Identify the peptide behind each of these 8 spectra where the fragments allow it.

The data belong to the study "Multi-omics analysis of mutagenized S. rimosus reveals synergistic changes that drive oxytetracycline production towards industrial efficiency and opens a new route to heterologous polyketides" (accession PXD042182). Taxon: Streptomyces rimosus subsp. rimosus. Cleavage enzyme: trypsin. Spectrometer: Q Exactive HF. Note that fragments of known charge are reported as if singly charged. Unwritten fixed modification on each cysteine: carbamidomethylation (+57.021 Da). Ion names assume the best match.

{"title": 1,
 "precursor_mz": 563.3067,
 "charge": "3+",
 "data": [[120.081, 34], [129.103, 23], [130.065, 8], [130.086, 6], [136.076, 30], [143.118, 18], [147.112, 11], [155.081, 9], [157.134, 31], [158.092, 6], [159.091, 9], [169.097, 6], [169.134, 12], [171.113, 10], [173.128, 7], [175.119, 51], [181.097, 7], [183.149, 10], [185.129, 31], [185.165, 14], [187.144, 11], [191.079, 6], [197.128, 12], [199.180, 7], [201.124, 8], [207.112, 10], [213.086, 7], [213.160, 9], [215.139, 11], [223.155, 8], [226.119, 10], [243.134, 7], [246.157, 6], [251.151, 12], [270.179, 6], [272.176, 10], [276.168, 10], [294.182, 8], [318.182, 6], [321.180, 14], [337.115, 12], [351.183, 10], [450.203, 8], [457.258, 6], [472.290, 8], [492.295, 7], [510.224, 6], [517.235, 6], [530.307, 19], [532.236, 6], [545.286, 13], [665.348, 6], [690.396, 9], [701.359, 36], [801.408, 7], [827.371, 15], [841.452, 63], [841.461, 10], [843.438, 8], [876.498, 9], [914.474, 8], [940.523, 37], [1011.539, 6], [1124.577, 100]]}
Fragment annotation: none
Peptide matches: unidentified
Measured neutral mass: 1686.898 Da

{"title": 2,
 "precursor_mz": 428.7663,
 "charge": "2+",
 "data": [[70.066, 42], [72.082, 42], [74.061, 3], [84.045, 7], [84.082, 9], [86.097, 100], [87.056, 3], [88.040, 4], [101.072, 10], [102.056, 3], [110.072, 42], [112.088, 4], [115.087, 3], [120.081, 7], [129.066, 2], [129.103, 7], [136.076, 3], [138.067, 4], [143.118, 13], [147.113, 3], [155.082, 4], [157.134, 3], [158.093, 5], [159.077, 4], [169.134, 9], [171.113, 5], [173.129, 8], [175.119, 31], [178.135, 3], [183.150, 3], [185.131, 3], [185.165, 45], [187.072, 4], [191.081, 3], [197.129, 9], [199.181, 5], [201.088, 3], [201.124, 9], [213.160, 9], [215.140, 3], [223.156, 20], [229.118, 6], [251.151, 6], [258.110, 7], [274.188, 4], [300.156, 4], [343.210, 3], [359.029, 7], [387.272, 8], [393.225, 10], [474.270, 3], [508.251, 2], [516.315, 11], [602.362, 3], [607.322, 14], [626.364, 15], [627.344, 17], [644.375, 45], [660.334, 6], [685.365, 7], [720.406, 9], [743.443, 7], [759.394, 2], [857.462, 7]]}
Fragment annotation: 86.10 immonium L/I; 185.17 a2; 644.38 y5; 72.08 immonium V; 175.12 y1; 627.34 y5-NH3; 626.36 y5-H2O; 516.32 y4; 101.07 immonium Q; 213.16 b2; 387.27 y3; 743.44 y6; 84.05 immonium E-H2O; 258.11 int(QE); 158.09 y1-NH3; 112.09 immonium R-NH3; 274.19 y2; 102.06 immonium E
Peptide matches:
- LVQELVR (prob. 95%)
PTMs: none
Formula: C38H69N11O11
Precursor error: +0.3 ppm
Backbone bonds with an ion: 6 of 6
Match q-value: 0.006
From protein: glycogen phosphorylase (malP, A0ABY3YXX4)
Residues: 578-584
Organism: Streptomyces rimosus
Measured neutral mass: 855.518 Da

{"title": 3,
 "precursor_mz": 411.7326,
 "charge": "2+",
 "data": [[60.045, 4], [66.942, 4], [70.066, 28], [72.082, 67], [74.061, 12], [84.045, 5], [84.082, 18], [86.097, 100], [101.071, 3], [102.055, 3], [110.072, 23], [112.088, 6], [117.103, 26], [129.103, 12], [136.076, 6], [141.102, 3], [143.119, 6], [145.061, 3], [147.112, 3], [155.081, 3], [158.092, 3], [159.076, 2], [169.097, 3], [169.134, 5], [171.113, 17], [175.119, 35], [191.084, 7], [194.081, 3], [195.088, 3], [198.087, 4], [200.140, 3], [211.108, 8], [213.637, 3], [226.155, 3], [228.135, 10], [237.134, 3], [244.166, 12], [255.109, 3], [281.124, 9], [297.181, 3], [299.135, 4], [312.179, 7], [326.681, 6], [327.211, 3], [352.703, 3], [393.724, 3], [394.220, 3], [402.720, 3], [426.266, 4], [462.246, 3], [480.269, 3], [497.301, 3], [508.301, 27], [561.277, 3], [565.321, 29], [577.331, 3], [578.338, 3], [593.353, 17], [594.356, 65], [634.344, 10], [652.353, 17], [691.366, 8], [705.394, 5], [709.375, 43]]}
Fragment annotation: 86.10 immonium L/I; 72.08 immonium V; 709.38 y7; 175.12 y1; 565.32 y5; 70.07 immonium P; 508.30 y4; 110.07 immonium H; 652.35 y6; 171.11 b2; 634.34 y6-H2O; 691.37 y7-H2O; 312.18 y2; 326.68 y6^2+; 143.12 a2; 112.09 immonium R-NH3; 299.14 int(GSGP); 60.05 immonium S; 394.22 y3-NH3; 145.06 int(GS); 158.09 y1-NH3; 237.13 int(VH); 155.08 int(GP)
Peptide matches:
- LGSGPVHR (prob. 95%)
PTMs: none
Formula: C35H59N13O10
Precursor error: -0.2 ppm
Backbone bonds with an ion: 6 of 7
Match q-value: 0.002
From protein: FtsK domain-containing protein (SRIMR7_01100, A0ABY3YS30)
Residues: 464-471
Organism: Streptomyces rimosus
Measured neutral mass: 821.451 Da

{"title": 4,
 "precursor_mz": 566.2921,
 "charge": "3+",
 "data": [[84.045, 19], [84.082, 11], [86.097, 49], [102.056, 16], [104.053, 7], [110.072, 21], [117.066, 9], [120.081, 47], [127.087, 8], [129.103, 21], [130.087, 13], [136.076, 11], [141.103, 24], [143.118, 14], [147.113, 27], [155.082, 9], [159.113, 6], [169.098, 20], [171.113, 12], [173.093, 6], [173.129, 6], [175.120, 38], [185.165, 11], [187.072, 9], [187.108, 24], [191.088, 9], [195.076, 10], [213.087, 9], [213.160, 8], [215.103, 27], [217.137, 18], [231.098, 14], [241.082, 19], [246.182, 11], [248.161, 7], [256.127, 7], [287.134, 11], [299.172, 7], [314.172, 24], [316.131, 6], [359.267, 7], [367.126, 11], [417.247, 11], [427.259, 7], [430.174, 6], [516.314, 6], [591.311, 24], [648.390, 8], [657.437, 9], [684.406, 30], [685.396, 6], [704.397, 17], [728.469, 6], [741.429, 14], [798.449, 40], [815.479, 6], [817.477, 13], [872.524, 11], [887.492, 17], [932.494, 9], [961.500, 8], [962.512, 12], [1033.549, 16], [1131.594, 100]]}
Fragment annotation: none
Peptide matches: unassigned
Measured neutral mass: 1695.854 Da

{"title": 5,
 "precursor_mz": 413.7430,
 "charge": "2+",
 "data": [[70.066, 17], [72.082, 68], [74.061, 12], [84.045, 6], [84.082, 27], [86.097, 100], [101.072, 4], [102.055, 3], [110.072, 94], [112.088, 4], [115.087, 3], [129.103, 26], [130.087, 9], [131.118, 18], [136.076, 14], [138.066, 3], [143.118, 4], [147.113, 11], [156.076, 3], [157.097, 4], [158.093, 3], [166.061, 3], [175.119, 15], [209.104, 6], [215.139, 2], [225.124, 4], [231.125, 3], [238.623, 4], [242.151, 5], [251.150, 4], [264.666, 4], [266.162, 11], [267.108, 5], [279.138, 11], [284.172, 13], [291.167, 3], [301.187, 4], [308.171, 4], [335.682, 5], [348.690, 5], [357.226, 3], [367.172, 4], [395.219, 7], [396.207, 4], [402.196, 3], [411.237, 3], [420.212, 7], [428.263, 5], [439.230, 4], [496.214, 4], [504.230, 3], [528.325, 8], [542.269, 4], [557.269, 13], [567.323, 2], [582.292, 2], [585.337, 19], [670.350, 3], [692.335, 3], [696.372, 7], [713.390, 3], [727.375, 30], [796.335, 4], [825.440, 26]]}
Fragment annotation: 86.10 immonium L/I; 110.07 immonium H; 84.08 immonium K-NH3; 129.10 y1-H2O; 585.34 y5; 284.17 y2; 74.06 immonium T; 266.16 y2-H2O; 147.11 y1; 130.09 y1-NH3; 696.37 y6-NH3; 84.05 immonium Q-NH3; 242.15 b2; 348.69 y6-NH3^2+; 101.07 immonium Q; 301.19 a3; 439.23 int(STLH); 225.12 b2-NH3; 713.39 y6; 567.32 y5-H2O
Peptide matches:
- LQSTLHK (prob. 55%)
Measured neutral mass: 825.471 Da

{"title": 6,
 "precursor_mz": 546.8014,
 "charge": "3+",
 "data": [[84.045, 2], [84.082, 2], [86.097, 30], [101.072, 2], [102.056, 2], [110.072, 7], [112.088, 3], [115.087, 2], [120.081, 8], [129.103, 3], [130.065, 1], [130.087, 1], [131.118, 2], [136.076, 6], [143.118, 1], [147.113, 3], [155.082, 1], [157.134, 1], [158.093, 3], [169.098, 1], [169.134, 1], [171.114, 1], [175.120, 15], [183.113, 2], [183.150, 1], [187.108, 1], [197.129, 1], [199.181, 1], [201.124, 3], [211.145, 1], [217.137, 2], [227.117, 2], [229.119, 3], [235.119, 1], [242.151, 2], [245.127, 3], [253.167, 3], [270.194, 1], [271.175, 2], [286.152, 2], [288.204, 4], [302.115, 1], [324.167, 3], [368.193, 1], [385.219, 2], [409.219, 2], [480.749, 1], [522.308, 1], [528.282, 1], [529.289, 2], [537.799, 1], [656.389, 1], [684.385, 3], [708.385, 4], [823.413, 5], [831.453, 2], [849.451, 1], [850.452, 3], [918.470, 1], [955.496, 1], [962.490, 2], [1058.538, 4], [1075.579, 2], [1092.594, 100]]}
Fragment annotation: none
Peptide matches: none found
Measured neutral mass: 1637.382 Da

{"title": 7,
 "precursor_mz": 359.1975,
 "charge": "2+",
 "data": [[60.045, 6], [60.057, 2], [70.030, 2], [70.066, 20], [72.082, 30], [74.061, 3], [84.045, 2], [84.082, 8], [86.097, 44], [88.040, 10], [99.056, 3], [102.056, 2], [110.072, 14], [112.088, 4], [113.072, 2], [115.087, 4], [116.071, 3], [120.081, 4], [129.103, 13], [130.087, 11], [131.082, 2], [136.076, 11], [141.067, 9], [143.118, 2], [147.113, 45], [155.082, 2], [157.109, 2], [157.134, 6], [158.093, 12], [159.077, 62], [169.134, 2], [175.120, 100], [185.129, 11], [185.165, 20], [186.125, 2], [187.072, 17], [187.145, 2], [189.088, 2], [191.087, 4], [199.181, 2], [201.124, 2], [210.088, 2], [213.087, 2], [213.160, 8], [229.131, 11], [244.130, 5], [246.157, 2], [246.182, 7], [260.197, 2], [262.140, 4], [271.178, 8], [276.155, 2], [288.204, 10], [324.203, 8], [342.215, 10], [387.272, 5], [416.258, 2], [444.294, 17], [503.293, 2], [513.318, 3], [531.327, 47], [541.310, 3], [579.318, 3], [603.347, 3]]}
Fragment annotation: 175.12 y1; 159.08 a2; 531.33 y5; 86.10 immonium L/I; 72.08 immonium V; 185.17 int(VL-CO); 187.07 b2; 444.29 y4; 158.09 y1-NH3; 88.04 a1; 288.20 y2; 271.18 y2-NH3; 213.16 int(VL); 60.05 immonium S; 244.13 int(SGV); 387.27 y3; 112.09 immonium R-NH3; 513.32 y5-H2O; 157.11 y1-H2O
Peptide matches:
- DASGVLR (prob. 90%)
PTMs: none
Formula: C29H52N10O11
Precursor error: -1.7 ppm
Backbone bonds with an ion: 5 of 6
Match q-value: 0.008
From protein: DNA-directed RNA polymerase subunit beta' (rpoC, A0ABY3Z3N9)
Residues: 900-906
Organism: Streptomyces rimosus
Measured neutral mass: 716.380 Da

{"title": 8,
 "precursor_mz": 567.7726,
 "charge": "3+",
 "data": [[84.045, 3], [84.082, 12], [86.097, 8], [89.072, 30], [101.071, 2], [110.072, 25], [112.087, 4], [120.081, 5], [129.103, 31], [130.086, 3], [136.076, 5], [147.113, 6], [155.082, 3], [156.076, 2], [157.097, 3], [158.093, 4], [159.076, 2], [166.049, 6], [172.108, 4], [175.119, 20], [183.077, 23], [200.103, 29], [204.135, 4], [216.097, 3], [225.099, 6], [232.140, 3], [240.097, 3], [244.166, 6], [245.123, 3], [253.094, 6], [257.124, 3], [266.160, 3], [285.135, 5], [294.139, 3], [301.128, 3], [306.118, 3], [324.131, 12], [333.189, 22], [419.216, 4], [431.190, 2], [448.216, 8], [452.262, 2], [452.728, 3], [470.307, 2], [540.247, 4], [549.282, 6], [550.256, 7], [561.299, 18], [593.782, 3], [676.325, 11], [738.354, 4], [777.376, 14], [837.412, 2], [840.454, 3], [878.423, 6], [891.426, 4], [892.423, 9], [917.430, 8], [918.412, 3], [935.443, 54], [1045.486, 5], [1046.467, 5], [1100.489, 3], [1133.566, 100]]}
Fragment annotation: none
Peptide matches: no peptide assigned
Measured neutral mass: 1700.296 Da